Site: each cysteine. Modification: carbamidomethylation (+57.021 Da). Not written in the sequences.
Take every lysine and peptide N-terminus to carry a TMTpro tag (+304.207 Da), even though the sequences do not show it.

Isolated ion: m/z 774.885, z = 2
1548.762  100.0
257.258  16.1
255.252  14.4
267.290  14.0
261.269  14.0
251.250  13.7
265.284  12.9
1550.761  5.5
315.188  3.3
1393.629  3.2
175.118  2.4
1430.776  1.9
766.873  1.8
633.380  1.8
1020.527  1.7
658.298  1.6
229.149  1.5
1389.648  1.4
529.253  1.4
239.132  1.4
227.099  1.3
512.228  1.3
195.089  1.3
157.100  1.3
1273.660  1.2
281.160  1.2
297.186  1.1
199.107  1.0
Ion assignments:
| m/z | ion |
|---|---|
| 175.118 | y1 +R |
| 529.253 | y4 +PCP |
| 658.298 | y5 +E |
| 633.380 | b3 +SLQ |
| 1020.527 | b6 +EEE |
| 512.228 | y4-NH3 |
| 1548.762 | precursor |
Rank 1: SLQEEEPCPR
Confidence: 0.90
Competing matches: -
Elemental formula: C58[13C]7H106N16[15N]2O23S
Calculated mass: 1547.7574 Da
Intensity explained: 49%
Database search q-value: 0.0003

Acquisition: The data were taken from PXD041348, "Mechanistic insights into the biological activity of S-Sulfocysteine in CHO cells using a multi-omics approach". The sample originates from Cricetulus griseus. Sample details: run type: fraction series; strain: CHO-K1 GS; material: cells; extract: tryptic peptides, high pH reversed-phase fraction; fraction: fraction 1. Proteins were digested with trypsin. Run on timsTOF Pro.